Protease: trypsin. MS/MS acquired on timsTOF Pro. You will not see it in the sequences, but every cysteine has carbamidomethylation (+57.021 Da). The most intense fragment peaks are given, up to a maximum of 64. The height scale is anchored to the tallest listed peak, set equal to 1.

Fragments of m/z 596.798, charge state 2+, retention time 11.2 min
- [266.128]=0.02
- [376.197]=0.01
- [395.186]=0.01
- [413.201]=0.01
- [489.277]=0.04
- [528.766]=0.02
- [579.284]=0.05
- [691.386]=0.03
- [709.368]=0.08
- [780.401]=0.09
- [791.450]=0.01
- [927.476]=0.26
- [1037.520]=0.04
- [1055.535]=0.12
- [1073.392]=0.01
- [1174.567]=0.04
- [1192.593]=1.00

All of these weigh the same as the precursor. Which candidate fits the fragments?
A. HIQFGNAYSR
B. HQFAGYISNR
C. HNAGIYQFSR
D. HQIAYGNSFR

B

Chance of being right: 99%
Peak labels: 1192.593 parent, 927.476 y8, 1055.535 y9, 780.401 y7, 709.368 y6, 1037.520 y9-18, 489.277 y4, 266.128 b2, 376.197 y3, 413.201 b3, 395.186 b3-18